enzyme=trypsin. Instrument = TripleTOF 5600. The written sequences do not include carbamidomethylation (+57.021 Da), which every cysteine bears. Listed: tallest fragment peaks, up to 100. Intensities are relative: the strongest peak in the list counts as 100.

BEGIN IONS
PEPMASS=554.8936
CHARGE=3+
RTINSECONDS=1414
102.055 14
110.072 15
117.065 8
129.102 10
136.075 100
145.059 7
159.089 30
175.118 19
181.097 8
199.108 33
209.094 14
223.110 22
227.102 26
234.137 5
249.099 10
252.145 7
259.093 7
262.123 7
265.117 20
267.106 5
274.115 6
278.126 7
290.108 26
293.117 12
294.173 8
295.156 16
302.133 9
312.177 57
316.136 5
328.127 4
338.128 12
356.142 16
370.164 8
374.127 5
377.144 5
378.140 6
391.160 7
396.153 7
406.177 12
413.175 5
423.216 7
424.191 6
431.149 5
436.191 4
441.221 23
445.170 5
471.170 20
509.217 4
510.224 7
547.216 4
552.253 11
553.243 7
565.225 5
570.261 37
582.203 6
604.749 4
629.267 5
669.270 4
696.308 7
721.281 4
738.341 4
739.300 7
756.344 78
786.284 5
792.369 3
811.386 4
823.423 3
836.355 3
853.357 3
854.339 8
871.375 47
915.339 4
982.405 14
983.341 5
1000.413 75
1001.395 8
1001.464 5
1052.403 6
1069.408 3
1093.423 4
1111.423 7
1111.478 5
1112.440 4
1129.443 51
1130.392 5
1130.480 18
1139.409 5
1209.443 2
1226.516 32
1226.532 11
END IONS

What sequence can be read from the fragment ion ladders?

Given a precursor m/z of 554.8936 and a charge of 3+, the neutral mass equals 1661.659 Da.

Here is the y series, read from the C-terminus and starting from water plus a proton (19.018):
y1 175.118: +156.100 = R
y2 312.177: +137.059 = H
y3 441.221: +129.044 = E
y4 570.261: +129.040 = E
y5 756.344: +186.083 = W
y6 871.375: +115.031 = D
y7 1000.413: +129.038 = E
y8 1129.443: +129.030 = E
y9 1226.516: +97.073 = P
Delta mass, final y ion to intact peptide (MH+): 436.15 = a stretch of undetermined residues

Reading from the N-terminal end, the b series starts at a proton (1.007):
b2 145.059: +144.052 = a gap, perhaps G + S
b(n) 1093.423: +948.364 = a stretch of undetermined residues

b 145.059 plus y 1226.516 differs from the neutral mass plus two protons by 292.10 = a gap, perhaps E + Y

From these steps alone: {144.052}{292.10}PEEDWEEHR.

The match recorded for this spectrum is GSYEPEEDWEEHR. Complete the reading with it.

GS accounts for the 144.052 gap (calc. 144.053).
YE accounts for the 292.10 gap (calc. 292.106).
The peptide's calculated mass is 1661.659 Da.

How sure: 0.99
Peaks accounted for: 102.06: imm. E, 110.07: imm. H, 117.07: a2, 136.08: imm. Y, 145.06: b2, 159.09: imm. W, 175.12: y1, 199.11: int EP-CO, 209.09: int EP-H2O, 227.10: int EP, 259.09: int EE, 290.11: b3-H2O, 295.16: y2-NH3, 312.18: y2, 356.14: int EPE, 370.16: y5-NH3(2+), 378.14: int EEH-H2O, 396.15: int EEH, 423.22: y3-H2O, 424.19: y3-NH3, 436.19: y6(2+), 441.22: y3, 445.17: int WEE, 471.17: int PEED, 552.25: y4-H2O, 553.24: y4-NH3, 565.23: y8(2+), 570.26: y4, 604.75: y9-H2O(2+), 669.27: y10-H2O(2+), 738.34: y5-H2O, 756.34: y5, 853.36: y6-H2O, 854.34: y6-NH3, 871.38: y6, 982.41: y7-H2O, 1000.41: y7, 1093.42: b9, 1111.42: y8-H2O, 1112.44: y8-NH3, 1129.44: y8, 1226.52: y9